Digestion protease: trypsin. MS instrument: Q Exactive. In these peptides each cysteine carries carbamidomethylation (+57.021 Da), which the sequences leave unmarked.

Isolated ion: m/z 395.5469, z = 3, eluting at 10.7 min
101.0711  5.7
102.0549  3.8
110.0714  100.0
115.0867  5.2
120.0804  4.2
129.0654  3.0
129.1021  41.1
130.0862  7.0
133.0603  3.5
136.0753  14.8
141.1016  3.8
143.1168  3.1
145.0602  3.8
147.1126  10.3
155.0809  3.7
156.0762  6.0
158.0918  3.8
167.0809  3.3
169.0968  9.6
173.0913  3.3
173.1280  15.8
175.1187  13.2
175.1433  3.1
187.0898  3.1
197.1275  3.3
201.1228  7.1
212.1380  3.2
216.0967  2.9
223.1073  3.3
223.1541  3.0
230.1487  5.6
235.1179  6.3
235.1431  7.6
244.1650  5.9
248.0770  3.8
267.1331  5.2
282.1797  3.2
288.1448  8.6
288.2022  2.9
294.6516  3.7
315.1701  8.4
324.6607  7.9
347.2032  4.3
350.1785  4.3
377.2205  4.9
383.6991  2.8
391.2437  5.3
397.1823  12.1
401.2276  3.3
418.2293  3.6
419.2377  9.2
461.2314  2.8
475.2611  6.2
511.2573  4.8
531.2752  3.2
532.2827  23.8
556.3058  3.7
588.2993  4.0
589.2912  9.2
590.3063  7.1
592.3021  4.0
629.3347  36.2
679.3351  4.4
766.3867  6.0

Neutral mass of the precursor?
From (m/z − 1.00728) × 3 we get 1183.619 Da.

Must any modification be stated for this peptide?
None to report.

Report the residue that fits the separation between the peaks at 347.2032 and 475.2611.
gap=128.0579; residue=glutamine (Q); residue mass=128.0586

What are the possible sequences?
{"HPALHPGQTAR": 0.99}

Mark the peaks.
101.0711 (immonium Q); 110.0714 (immonium H); 141.1016 (int. PA-CO); 155.0809 (int. PG); 158.0918 (y1-NH3); 169.0968 (int. PA); 173.0913 (int. TA); 175.1187 (y1); 235.1179 (b2); 282.1797 (int. PAL); 288.1448 (b3-H2O); 315.1701 (y6^2); 347.2032 (y3); 383.6991 (y7^2); 391.2437 (a4); 401.2276 (b4-H2O); 419.2377 (b4); 461.2314 (b9-H2O^2); 475.2611 (y4); 532.2827 (y5); 629.3347 (y6); 766.3867 (y7)

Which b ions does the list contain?
b2 and b4.

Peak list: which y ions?
y1, y3, y4, y5, y6 and y7.

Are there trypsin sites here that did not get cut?
Zero missed sites.